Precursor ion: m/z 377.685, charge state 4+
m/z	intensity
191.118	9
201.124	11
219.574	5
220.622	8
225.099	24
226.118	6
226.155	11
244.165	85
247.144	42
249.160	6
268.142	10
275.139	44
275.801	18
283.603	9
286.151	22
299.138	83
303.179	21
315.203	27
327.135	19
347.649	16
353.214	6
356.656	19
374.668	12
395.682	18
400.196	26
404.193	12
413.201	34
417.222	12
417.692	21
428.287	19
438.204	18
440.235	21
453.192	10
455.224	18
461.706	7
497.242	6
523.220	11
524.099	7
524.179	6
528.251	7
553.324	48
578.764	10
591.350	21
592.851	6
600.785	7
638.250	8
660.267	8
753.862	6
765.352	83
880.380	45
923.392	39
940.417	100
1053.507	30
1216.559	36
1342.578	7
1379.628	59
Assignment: KYYLDLKENQR and a calcium ion in place of two protons (+37.947 Da), position not fixed by the fragments (0.90)
Measured neutral mass: 1506.711 Da
Fragment annotation:
191.118	9	unassigned
201.124	11	unassigned
219.574	5	unassigned
220.622	8	unassigned
225.099	24	unassigned
226.118	6	unassigned
226.155	11	unassigned
244.165	85	unassigned
247.144	42	unassigned
249.160	6	unassigned
268.142	10	unassigned
275.139	44	b2-NH3
275.801	18	y6+++
283.603	9	y4-H2O++
286.151	22	y2-NH3
299.138	83	YY-CO internal
303.179	21	y2
315.203	27	unassigned
327.135	19	YY internal
347.649	16	y5-H2O++
353.214	6	unassigned
356.656	19	y5++
374.668	12	unassigned
395.682	18	unassigned
400.196	26	y3-NH3
404.193	12	y6-H2O++
413.201	34	y6++
417.222	12	y3
417.692	21	unassigned
428.287	19	unassigned
438.204	18	b3-NH3
440.235	21	unassigned
453.192	10	unassigned
455.224	18	b3
461.706	7	y7-H2O++
497.242	6	unassigned
523.220	11	LKE[Cation:Ca]N internal
524.099	7	unassigned
524.179	6	unassigned
528.251	7	unassigned
553.324	48	unassigned
578.764	10	unassigned
591.350	21	unassigned
592.851	6	unassigned
600.785	7	unassigned
638.250	8	unassigned
660.267	8	unassigned
753.862	6	unassigned
765.352	83	unassigned
880.380	45	unassigned
923.392	39	y7-NH3
940.417	100	y7
1053.507	30	y8
1216.559	36	y9
1342.578	7	unassigned
1379.628	59	y10

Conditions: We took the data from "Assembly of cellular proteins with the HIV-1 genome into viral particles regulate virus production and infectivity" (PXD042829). Sample origin: Homo sapiens. The sample: strain: Jurkat Flp-In T-REx; material: GFP-trap immunoprecipitate from cell lysate. Digestion enzyme: trypsin. Source instrument: Q Exactive. Fragments with a clear isotope pattern were recalculated as singly charged ions.